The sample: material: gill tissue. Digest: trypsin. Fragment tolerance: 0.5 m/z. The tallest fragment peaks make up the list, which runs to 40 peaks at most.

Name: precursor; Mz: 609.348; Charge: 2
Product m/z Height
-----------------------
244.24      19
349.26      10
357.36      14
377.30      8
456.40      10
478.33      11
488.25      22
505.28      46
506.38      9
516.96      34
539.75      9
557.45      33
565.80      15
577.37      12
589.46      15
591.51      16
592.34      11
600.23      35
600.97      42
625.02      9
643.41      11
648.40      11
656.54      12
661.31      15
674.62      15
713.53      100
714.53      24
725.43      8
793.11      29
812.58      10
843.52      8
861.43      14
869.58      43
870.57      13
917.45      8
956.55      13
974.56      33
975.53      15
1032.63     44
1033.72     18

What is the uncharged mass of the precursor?
With 1.00728 as the proton mass, (m/z − 1.00728) × 2 = 1216.681 Da.

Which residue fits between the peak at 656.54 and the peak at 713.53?
The spacing of 56.99 matches glycine (G), whose residue mass is 57.02.

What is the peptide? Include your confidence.
  GQYGVGVTVLPK: secure, 99%

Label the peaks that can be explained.
  244.24 y(2)
  349.26 b(3)
  357.36 y(3)
  456.40 y(4)
  488.25 b(5)-NH3
  505.28 b(5)
  506.38 b(5) M+1
  516.96 y(10)^2
  557.45 y(5)
  600.23 prec-H2O^2
  643.41 b(7)-H2O
  656.54 y(6)
  661.31 b(7)
  713.53 y(7)
  714.53 y(7) M+1
  812.58 y(8)
  843.52 b(9)-H2O
  861.43 b(9)
  869.58 y(9)
  870.57 y(9) M+1
  956.55 b(10)-H2O
  974.56 b(10)
  975.53 b(10) M+1
  1032.63 y(10)
  1033.72 y(10) M+1

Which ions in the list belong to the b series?
b3, b5, b7, b9 and b10.

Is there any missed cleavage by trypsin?
None.

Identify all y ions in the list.
y2, y3, y4, y5, y6, y7, y8, y9 and y10.